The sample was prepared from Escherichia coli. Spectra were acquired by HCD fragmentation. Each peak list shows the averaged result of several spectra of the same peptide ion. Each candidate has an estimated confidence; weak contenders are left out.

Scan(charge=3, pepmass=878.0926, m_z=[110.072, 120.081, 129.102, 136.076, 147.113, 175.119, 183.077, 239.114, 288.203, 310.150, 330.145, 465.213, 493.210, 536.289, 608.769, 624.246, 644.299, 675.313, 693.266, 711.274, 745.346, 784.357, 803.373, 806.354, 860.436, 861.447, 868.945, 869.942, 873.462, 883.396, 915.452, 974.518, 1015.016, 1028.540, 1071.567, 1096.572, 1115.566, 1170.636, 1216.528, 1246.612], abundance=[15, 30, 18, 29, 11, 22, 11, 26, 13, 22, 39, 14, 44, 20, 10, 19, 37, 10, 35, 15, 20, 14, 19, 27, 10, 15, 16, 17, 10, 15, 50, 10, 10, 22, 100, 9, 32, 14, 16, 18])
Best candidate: LHNM(ox)EELFGEVM(ox)VPTEEVVEIR
Posterior probability: 0.90
Calculated mass: 2631.2560 Da
Intensity explained: 33%
Bonds covered: 8 of 21
Residues the ladder does not order: L1-L7, F8-E10, V11-M12, E16-E20
Explained peaks: 110.072 [H immonium] | 120.081 [F immonium] | 175.119 [y1] | 288.203 [y2] | 536.289 [y9^2] | 608.769 [b10^2] | 624.246 [b5-17] | 873.462 [y7] | 883.396 [b7] | 974.518 [y8] | 1071.567 [y9] | 1170.636 [y10] | 1216.528 [b10]